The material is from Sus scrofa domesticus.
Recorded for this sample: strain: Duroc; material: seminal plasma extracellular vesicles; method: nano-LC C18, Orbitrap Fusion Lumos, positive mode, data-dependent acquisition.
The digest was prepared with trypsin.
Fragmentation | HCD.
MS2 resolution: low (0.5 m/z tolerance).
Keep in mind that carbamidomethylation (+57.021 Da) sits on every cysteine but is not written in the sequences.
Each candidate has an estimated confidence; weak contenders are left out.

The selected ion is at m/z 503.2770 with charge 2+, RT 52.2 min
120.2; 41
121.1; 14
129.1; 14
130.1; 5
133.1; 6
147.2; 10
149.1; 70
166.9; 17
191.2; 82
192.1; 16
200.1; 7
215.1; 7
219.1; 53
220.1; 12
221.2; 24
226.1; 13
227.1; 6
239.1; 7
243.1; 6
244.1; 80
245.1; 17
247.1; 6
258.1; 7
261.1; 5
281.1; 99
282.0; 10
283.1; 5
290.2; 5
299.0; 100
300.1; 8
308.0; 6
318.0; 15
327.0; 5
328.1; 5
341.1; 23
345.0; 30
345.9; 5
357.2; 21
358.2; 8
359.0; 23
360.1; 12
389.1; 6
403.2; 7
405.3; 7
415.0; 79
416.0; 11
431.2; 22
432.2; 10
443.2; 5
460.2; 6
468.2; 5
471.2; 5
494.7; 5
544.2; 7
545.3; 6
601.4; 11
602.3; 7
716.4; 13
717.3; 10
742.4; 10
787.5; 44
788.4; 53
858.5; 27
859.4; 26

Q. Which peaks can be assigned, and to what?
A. y1 +K = 147.2; y2 +P = 244.1; y3 +L = 357.2; y5 +MI = 601.4; y6 +D = 716.4; y6++ = 359.0; y7 +A = 787.5; y8 +A = 858.5; b2 +FA = 219.1; b3 +A = 290.2; b4 +D = 405.3; b8 = 859.4; y1-H2O = 129.1; y2-H2O = 226.1; a2 = 191.2

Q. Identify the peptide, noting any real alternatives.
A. FAADMILPK 99%

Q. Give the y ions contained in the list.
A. y1, y2, y3, y5, y6, y7 and y8.

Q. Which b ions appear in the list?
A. b2, b3, b4 and b8.

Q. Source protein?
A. Cathepsin B (CTSB, A1E295), residues 74 to 82.